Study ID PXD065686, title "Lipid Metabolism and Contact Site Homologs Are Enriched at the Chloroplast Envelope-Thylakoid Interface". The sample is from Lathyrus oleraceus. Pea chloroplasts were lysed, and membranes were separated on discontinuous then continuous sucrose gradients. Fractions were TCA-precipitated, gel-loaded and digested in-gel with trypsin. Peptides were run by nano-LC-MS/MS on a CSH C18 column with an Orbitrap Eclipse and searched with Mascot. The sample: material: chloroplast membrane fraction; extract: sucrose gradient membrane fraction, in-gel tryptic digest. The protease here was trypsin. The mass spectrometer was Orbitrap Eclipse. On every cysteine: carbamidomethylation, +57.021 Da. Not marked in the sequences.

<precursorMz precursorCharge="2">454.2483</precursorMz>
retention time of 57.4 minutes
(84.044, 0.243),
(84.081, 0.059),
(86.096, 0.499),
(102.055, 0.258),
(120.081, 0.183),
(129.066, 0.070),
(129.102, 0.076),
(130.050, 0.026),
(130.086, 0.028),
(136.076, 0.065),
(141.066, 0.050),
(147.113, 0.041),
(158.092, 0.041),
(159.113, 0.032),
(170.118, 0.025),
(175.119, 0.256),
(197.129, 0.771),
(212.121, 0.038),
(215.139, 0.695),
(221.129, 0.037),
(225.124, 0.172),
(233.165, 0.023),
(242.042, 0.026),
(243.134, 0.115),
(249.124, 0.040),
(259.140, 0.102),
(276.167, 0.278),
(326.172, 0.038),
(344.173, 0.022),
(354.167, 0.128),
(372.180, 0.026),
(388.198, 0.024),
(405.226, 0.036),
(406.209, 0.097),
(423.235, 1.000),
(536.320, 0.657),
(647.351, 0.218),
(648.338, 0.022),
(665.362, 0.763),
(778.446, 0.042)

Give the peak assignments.
immonium E-H2O 84.044
immonium L/I 86.096
a1+ 102.055
immonium F 120.081
y1-NH3+ 158.092
y1+ 175.119
a2+ 215.139
FT-CO internal 221.129
b2-H2O+ 225.124
b2+ 243.134
FT internal 249.124
y2-NH3+ 259.140
y2+ 276.167
b3-H2O+ 354.167
b3+ 372.180
y3-H2O+ 405.226
y3-NH3+ 406.209
y3+ 423.235
y4+ 536.320
y5-H2O+ 647.351
y5-NH3+ 648.338
y5+ 665.362
y6+ 778.446

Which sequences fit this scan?
ELEIFTR
Match confidence: 99%
Other possibilities: none